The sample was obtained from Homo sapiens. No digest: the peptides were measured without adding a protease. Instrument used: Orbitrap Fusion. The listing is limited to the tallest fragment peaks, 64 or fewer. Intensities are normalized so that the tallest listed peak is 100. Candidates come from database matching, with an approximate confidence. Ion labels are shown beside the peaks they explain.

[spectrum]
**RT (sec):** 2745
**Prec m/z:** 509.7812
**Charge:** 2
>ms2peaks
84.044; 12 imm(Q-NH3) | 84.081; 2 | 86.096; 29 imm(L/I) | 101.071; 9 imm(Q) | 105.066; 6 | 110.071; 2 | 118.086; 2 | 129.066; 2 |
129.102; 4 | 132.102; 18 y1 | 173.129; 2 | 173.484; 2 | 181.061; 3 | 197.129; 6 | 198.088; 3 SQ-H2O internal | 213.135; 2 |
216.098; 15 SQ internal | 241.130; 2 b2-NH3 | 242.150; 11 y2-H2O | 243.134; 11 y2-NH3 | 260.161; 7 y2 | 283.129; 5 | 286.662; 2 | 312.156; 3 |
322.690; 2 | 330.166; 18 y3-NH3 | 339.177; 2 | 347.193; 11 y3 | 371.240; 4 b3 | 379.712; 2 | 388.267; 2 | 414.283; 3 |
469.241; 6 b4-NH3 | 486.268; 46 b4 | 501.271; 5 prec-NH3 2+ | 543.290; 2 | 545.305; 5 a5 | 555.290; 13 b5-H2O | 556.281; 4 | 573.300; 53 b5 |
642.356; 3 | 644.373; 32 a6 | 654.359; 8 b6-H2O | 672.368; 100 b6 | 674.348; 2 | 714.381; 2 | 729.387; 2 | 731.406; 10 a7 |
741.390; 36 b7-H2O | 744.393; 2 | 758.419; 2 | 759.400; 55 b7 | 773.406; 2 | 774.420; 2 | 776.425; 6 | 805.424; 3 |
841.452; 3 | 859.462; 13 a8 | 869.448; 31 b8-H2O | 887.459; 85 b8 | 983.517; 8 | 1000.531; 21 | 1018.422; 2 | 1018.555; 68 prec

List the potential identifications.
RTLDSVSQI
Est. probability: 99%
Alternatives: none

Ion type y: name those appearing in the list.
y1, y2 and y3.

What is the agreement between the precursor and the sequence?
The theoretical value, m/z 509.7800, yields a relative error of +2.3 ppm.

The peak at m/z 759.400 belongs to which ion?
The ion b7 accounts for m/z 759.400: the first 7 residues (RTLDSVS), charge 1+.

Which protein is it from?
Kinesin-like protein KIF20B (KIF20B, Q96Q89), residues 993 to 1001.